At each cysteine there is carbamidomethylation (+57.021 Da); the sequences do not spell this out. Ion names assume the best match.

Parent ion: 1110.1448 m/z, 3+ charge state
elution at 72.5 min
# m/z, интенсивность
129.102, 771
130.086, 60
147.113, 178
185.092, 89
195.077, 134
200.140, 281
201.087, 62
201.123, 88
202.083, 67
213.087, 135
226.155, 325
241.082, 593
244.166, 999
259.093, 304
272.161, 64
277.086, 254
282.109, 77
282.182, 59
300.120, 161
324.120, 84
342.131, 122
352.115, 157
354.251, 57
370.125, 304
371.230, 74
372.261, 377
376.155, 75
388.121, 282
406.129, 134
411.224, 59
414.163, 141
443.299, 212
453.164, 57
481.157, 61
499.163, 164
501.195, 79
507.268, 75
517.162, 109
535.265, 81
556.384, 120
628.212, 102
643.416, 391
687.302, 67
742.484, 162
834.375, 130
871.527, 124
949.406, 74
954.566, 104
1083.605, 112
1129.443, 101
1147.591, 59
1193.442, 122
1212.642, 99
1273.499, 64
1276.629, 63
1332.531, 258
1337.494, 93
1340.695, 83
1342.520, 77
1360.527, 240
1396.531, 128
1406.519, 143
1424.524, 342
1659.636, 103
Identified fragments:
- 129.10: y1-18
- 130.09: y1-17
- 147.11: y1
- 185.09: internal SP
- 200.14: internal AK
- 201.09: internal AE
- 201.12: internal SL
- 202.08: internal NS
- 213.09: a2
- 226.16: y2-18
- 241.08: b2
- 244.17: y2
- 259.09: internal EE
- 272.16: internal SLA
- 277.09: internal EM(+15.99)
- 282.11: internal PSD-18
- 300.12: internal PSD
- 342.13: a3
- 352.12: b3-18
- 354.25: y3-18
- 370.13: b3
- 371.23: internal VSLA
- 372.26: y3
- 376.16: internal M(+15.99)EV
- 388.12: internal EEM(+15.99)-18
- 406.13: internal EEM(+15.99)
- 414.16: internal PSDN
- 443.30: y4
- 481.16: b4-18
- 499.16: b4
- 501.20: internal PSDNS
- 556.38: y5
- 628.21: b5
- 643.42: y6
- 742.48: y7
- 871.53: y8
- 954.57: y9-64
- 1083.61: y10-64
- 1129.44: b9-64
- 1193.44: b9
- 1212.64: y11-64
- 1273.50: b11-64
- 1337.49: b11
- 1360.53: b12-64
- 1396.53: a12
- 1406.52: b12-18
- 1424.52: b12
- 1659.64: b15-64
Top hit: (-17.03)-QEEEEM(+15.99)DFRSGSPSDNSGAEEM(+15.99)EVSLAKPK (prob. 0.99)
Modifications: cyclisation to pyroglutamate on the N-terminus, oxidation on M6 and oxidation on M22
Theoretical neutral mass: 3327.4031 Da
Cleavages seen: 15 of 29
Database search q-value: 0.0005
Protein match: RAC-alpha serine/threonine-protein kinase (AKT1, P31749)
Neutral mass: 3327.413 Da
Residues the ladder does not order: Q1-E2, M6-R9, S10-G11, P13-M22

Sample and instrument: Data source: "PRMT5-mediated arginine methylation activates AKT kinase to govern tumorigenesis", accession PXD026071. Organism: Homo sapiens. The sample: strain: HEK293T; material: cells; genotype: HA-AKT1 overexpression; time: 48 h post transfection; extract: HA immunoprecipitation, AKT1 gel band. The digest was prepared with trypsin. The instrument in this experiment was Orbitrap Fusion Lumos; ions were fragmented by HCD.